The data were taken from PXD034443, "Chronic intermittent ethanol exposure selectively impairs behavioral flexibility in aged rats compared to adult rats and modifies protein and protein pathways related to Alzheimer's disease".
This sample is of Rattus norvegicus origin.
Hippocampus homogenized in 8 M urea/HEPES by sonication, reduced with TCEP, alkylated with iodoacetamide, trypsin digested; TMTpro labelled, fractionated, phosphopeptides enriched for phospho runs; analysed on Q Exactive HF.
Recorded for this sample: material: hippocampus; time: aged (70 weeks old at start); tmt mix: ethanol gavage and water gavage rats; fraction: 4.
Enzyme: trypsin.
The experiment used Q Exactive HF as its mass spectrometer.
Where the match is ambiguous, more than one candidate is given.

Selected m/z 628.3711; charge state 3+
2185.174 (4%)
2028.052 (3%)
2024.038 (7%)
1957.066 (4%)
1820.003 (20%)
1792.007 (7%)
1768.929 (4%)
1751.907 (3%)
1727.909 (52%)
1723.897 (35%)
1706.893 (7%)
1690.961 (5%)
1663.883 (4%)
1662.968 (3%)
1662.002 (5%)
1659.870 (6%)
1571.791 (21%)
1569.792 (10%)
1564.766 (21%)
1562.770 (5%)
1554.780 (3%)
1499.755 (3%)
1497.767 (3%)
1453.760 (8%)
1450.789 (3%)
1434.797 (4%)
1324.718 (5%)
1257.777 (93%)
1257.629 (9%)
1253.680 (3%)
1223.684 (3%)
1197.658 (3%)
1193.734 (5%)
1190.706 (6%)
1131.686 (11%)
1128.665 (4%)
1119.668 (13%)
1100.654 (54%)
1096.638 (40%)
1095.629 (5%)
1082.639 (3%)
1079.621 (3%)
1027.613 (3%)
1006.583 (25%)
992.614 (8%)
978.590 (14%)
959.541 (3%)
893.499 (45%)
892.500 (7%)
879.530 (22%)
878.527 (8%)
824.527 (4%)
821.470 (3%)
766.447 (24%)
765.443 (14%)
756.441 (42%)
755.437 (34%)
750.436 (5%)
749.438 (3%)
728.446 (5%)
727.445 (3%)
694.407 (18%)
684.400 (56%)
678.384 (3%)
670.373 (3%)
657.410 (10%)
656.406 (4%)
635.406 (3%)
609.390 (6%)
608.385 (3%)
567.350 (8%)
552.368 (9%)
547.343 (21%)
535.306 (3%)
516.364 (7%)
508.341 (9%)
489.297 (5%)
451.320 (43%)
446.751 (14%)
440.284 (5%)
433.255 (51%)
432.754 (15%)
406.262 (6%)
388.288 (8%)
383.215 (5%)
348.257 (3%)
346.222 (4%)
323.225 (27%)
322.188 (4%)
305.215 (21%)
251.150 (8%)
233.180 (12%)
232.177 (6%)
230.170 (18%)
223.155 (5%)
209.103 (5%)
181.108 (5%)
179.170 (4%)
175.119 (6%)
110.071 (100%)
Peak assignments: 451.320 -> y1 +K[+304.2071], 694.407 -> y3 +QD, 765.443 -> y4 +A, 878.527 -> y5 +L, 1128.665 -> y7 +HL, 547.343 -> b2 +[+304.2071]-EL, 684.400 -> b3 +H, 755.437 -> b4 +A, 892.500 -> b5 +H, 446.751 -> b5^2+, 1100.654 -> b7-H2O, 406.262 -> a1, 656.406 -> a3, 727.445 -> a4, 322.188 -> int. LHA, 110.071 -> Imm-H, 305.215 -> tag ion
Interpretation: [+304.2071]-ELHAHLLAQDK[+304.2071] - secure
Calculated monoisotopic mass: 1882.0922 Da; Error: -0.4 ppm; Explained intensity: 31%; Backbone bonds with an ion: 8 of 10; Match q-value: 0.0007; Residues the ladder does not order: E1-L2, Q9-D10